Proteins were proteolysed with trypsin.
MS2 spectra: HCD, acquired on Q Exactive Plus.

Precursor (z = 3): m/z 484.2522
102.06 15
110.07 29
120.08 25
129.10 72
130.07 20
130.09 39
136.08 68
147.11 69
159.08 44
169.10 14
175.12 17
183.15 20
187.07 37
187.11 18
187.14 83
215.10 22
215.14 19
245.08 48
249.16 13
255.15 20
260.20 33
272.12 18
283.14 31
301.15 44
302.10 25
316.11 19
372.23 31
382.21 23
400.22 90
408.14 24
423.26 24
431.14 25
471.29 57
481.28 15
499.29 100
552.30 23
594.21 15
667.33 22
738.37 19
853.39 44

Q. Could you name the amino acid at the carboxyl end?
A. Lysine (K)

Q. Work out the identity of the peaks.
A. immonium E 102.06, y1-H2O 129.10, y1-NH3 130.09, immonium Y 136.08, y1 147.11, internal-DA-CO 159.08, b2-NH3 169.10, internal-DA 187.07, internal-DV-CO 187.11, internal-DV 215.10, internal-DE 245.08, y2 260.20, internal-GDV 272.12, b3-H2O 283.14, b3 301.15, internal-DAD 302.10, internal-ADE 316.11, a4 372.23, b4-H2O 382.21, b4 400.22, internal-DEY 408.14, y3 423.26, internal-DADE 431.14, a5 471.29, b5-H2O 481.28, b5 499.29, y4 552.30, y5 667.33, y6 738.37, y7 853.39

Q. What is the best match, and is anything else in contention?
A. KGDVVVDADEYIK
Assignment confidence: 0.99